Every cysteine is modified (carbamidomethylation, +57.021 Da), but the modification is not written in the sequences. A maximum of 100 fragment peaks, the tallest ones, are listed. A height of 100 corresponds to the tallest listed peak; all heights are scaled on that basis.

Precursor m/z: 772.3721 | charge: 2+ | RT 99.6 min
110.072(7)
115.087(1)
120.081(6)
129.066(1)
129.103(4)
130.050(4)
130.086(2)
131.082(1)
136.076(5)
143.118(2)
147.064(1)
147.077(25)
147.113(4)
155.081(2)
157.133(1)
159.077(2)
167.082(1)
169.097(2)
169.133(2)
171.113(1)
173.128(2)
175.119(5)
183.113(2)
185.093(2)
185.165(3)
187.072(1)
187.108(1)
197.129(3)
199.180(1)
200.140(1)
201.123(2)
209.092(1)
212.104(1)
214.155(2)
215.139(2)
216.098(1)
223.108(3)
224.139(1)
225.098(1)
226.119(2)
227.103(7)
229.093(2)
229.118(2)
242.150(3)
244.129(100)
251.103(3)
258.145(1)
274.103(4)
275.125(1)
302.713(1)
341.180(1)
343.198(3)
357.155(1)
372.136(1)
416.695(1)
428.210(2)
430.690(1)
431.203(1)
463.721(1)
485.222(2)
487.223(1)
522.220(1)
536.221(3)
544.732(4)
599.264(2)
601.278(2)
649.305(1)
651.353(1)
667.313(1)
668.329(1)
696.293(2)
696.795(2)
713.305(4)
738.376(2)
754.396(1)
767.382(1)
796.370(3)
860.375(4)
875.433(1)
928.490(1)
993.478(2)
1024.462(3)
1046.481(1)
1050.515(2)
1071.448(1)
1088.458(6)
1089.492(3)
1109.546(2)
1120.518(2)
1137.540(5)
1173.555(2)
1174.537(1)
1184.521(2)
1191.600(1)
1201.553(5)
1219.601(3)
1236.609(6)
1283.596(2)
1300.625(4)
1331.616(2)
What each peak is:
* 244.129 = y2
* 147.077 = y1
* 110.072 = immonium H
* 227.103 = y2-NH3
* 120.081 = immonium F
* 1088.458 = b9
* 1236.609 = b11-CH4SO
* 1137.540 = b10-CH4SO
* 1201.553 = b10
* 544.732 = b9^2
* 130.050 = y1-NH3
* 713.305 = b6
* 1300.625 = b11
* 860.375 = b7
* 536.221 = b9-NH3^2
* 343.198 = y3
* 197.129 = internal VP
* 1024.462 = b9-CH4SO
* 796.370 = b7-CH4SO
* 229.093 = internal NN
* 599.264 = b5
* 169.133 = internal VP-CO
* 601.278 = b10^2
* 1173.555 = a10
* 485.222 = b4
* 1184.521 = b10-NH3
* 1283.596 = b11-NH3
* 226.119 = y2-H2O
* 357.155 = b6^2
* 225.098 = b2
* 129.066 = y1-H2O
* 430.690 = b7^2
* 649.305 = b6-CH4SO
* 372.136 = b3
Candidate: HSM(ox)LNNFNNIVPQ, 99%
Modified residues: oxidation on M3
Molecular formula: C66H102N20O21S
Error: +3.1 ppm
Share of listed intensity explained: 65%
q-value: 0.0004
Protein: Stress-induced protein 1 (sip-1, Q20363)
Taxon: Caenorhabditis elegans
Cleavage: one end was not made by the enzyme
Residues the ladder does not order: H1-S2

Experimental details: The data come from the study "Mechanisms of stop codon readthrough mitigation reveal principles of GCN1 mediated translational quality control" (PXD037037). Organisms in this study: Caenorhabditis elegans and Homo sapiens. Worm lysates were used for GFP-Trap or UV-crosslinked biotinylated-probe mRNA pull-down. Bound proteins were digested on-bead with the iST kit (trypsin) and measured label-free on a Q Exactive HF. Digested with trypsin. Instrument and fragmentation method: Q Exactive HF, HCD.